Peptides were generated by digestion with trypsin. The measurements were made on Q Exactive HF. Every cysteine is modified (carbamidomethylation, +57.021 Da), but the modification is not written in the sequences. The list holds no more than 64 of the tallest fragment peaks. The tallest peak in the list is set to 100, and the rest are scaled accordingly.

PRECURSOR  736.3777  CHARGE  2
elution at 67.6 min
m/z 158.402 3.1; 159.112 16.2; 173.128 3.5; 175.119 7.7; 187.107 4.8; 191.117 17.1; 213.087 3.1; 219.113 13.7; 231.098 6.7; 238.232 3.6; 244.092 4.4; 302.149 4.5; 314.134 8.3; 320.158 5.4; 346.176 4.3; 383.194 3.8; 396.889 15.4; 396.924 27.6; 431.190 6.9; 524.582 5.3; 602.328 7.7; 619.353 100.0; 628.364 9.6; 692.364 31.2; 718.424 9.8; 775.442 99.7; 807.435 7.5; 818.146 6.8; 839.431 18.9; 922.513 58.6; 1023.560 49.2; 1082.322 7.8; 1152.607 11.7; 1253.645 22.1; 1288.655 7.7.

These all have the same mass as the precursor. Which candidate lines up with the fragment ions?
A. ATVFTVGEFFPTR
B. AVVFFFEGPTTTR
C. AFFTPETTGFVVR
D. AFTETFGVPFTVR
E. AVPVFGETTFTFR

D: AFTETFGVPFTVR.

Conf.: 90%
Assigned peaks:
y1	175.119
a2	191.117
int. TE-H2O	213.087
b2	219.113
int. TE	231.098
b3-H2O	302.149
b3	320.158
int. PFT	346.176
b4-H2O	431.190
y5-NH3	602.328
y5	619.353
y6	718.424
y7	775.442
y8	922.513
y9	1023.560
y10	1152.607
y11	1253.645